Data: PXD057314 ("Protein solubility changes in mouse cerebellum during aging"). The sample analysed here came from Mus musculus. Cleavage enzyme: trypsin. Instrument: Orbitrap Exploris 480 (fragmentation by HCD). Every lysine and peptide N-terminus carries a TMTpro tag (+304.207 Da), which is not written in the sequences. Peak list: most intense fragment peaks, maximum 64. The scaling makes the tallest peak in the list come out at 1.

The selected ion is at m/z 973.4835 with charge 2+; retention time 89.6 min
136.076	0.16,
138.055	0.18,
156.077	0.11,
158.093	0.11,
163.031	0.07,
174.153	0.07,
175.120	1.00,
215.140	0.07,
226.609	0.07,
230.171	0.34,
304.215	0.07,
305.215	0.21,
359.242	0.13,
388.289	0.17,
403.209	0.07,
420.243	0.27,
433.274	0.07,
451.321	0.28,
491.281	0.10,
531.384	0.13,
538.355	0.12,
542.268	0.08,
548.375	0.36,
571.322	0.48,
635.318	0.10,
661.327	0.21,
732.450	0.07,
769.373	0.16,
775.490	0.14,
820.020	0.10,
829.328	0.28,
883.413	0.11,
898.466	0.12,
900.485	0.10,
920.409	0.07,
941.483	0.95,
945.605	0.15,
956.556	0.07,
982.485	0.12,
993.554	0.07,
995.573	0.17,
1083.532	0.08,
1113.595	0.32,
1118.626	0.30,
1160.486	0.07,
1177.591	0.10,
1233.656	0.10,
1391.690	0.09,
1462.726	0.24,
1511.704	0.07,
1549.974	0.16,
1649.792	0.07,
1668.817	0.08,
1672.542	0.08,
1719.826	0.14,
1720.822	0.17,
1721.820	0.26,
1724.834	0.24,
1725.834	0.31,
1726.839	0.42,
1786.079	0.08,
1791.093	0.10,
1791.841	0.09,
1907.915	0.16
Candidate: DAYDNVTLDM(ox)ELAR (prob. 99%)
PTMs: oxidation on M10
Formula: C76[13C]7H133N19[15N]2O30S
Monoisotopic mass: 1944.9423 Da
Intensity explained: 42%
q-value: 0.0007
Protein match: Proline dehydrogenase 1, mitochondrial (Prodh, Q9WU79)
Neutral mass: 1944.952 Da
Order taken from the database: Y3-D4, L8-D9, M10-E11, L12-A13
Ion assignments: 175.120 is y1; 359.242 is y3; 635.318 is y5; 1177.591 is y10; 420.243 is b1; 491.281 is b2; 769.373 is b4; 883.413 is b5; 982.485 is b6; 1083.532 is b7; 158.093 is y1-NH3; 571.322 is y5-CH4SO; 900.485 is y8-CH4SO; 1113.595 is y10-CH4SO; 1391.690 is y12-CH4SO; 1462.726 is y13-CH4SO; 941.483 is prec-CH4SO^2; 136.076 is imm. Y; 305.215 is whole tag